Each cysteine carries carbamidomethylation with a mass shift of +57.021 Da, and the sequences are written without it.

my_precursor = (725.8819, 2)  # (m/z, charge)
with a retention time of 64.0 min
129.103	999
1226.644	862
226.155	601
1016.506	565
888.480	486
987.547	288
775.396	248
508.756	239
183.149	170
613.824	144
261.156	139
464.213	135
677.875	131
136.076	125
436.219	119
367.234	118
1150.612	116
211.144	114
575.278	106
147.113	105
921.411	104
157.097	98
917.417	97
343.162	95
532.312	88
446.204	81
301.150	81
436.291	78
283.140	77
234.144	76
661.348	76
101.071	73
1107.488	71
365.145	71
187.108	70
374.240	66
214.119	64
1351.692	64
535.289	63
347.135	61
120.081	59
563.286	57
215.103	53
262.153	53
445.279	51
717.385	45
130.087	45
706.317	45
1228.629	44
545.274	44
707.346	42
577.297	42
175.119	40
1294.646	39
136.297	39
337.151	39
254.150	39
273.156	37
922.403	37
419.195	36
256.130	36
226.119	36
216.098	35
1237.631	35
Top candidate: VGGSYVLNESALNK
Match confidence: almost certain
Calculated mass: 1449.7464 Da; Precursor error: +2.0 ppm; Explained intensity: 46%; Bonds covered: 13 of 13; From protein: Zinc finger protein (WBGene00116702, A0A2A6BHC5); Position in protein: 43-56; Protein's organism: Pristionchus pacificus; Neutral mass: 1449.749 Da; Stretches of unproven order: none
Assigned peaks:
129.103	999 a2
1226.644	862 none
226.155	601 none
1016.506	565 none
888.480	486 y8
987.547	288 y9
775.396	248 y7
508.756	239 none
183.149	170 none
613.824	144 none
261.156	139 y2
464.213	135 b5
677.875	131 none
136.076	125 imm. Y
436.219	119 a5
367.234	118 none
1150.612	116 y10
211.144	114 none
575.278	106 none
147.113	105 y1
921.411	104 none
157.097	98 b2
917.417	97 none
343.162	95 none
532.312	88 y5
446.204	81 b5-H2O
301.150	81 b4
436.291	78 none
283.140	77 b4-H2O
234.144	76 none
661.348	76 y6
101.071	73 none
1107.488	71 none
365.145	71 internal GGSY
187.108	70 none
374.240	66 y3
214.119	64 b3
1351.692	64 y13
535.289	63 a6
347.135	61 none
120.081	59 none
563.286	57 b6
215.103	53 none
262.153	53 none
445.279	51 y4
717.385	45 none
130.087	45 y1-NH3
706.317	45 none
1228.629	44 none
545.274	44 b6-H2O
707.346	42 none
577.297	42 none
175.119	40 none
1294.646	39 none
136.297	39 none
337.151	39 none
254.150	39 none
273.156	37 a4
922.403	37 none
419.195	36 none
256.130	36 none
226.119	36 none
216.098	35 none
1237.631	35 none

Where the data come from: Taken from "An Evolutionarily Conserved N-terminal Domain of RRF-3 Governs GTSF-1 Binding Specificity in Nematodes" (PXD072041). Species listed for the study: Caenorhabditis briggsae and Pristionchus pacificus. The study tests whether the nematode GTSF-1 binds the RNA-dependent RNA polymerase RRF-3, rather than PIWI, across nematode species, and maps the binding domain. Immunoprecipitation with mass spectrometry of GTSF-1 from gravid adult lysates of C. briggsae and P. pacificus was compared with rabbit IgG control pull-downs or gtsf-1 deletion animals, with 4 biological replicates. Experimental condition: material: whole animals (gravid adults); genotype: wild type; treatment: IgG control (rabbit IgG); time: adult; extract: immunoprecipitation. The proteins were cleaved with trypsin. Recorded with HCD fragmentation (instrument: Q Exactive Plus).